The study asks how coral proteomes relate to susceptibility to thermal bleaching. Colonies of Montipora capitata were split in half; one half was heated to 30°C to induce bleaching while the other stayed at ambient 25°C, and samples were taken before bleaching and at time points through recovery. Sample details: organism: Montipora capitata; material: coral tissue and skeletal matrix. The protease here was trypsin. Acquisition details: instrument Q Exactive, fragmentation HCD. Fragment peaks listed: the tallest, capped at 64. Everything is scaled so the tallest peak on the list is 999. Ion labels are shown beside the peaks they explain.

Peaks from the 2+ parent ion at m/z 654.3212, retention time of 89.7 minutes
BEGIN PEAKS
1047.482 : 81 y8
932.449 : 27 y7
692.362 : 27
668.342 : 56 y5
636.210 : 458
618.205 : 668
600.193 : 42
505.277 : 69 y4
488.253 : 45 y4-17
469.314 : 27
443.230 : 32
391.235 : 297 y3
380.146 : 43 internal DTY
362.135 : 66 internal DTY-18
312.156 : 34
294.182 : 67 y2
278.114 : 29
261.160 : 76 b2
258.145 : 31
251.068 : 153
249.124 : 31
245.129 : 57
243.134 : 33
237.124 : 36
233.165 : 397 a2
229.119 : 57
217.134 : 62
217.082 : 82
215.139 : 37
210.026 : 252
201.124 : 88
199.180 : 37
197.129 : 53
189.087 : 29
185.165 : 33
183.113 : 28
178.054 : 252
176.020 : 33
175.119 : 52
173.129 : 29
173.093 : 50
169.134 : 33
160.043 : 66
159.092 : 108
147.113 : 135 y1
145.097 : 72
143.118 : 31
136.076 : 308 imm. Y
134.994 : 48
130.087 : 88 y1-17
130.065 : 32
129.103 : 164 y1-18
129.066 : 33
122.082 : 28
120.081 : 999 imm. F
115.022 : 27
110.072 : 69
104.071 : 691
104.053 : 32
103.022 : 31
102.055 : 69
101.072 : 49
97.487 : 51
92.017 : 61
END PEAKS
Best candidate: FLDTYYNPFK
Confidence: 99%
Error: +3.4 ppm; Share of listed intensity explained: 40%; Order not fixed by the main ion series: F1-L2, T4-Y5